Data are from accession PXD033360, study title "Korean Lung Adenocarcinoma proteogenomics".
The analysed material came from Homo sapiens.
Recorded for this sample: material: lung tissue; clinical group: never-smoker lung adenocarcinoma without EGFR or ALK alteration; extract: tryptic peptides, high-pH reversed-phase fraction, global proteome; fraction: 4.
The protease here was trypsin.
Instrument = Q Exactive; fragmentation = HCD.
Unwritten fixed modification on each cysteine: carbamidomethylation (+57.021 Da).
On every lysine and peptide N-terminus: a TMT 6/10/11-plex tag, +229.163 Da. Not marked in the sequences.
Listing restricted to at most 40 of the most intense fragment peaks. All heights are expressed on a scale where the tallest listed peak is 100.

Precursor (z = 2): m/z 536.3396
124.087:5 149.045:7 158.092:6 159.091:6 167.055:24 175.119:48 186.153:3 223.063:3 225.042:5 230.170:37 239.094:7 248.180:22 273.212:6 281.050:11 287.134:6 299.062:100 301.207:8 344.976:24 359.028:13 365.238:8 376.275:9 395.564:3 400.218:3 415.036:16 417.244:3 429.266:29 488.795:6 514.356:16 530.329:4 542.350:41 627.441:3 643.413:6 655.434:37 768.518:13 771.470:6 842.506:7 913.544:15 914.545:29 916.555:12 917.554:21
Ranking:
* AQILLER [80%]
* AQLLLER [20%]
The I/L forms fit the peaks equally well.
Measured neutral mass: 1070.665 Da
What each peak is under the best match: 158.092 [y(1)-NH3]; 175.119 [y(1)]; 230.170 [cleaved tag]; 273.212 [a(1)]; 287.134 [y(2)-NH3]; 301.207 [b(1)]; 400.218 [y(3)-NH3]; 417.244 [y(3)]; 429.266 [b(2)]; 514.356 [a(3)]; 530.329 [y(4)]; 542.350 [b(3)]; 627.441 [a(4)]; 643.413 [y(5)]; 655.434 [b(4)]; 768.518 [b(5)]; 771.470 [y(6)]